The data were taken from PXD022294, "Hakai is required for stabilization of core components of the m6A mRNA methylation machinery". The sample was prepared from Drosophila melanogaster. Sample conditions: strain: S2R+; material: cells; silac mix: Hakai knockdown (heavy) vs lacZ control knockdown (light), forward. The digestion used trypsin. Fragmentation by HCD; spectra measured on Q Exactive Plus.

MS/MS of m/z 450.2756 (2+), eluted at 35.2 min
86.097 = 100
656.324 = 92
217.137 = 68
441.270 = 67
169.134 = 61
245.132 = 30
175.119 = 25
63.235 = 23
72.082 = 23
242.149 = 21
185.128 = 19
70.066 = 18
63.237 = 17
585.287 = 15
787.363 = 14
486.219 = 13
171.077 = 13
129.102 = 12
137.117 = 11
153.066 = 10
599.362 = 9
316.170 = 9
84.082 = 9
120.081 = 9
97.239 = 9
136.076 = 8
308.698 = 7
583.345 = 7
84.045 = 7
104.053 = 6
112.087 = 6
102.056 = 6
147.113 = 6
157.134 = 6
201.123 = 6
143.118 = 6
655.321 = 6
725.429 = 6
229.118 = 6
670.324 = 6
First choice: (+42.01)-AGITAIRR
Est. probability: 30%
Precursor neutral mass: 898.537 Da
Interpreted peaks:
  86.097 L/I immonium
  441.270 parent-H2O++
  175.119 y(1)
  171.077 b(2)
  153.066 b(2)-H2O
  599.362 y(5)-NH3
  308.698 y(5)++
  112.087 R-NH3 immonium
  725.429 b(7)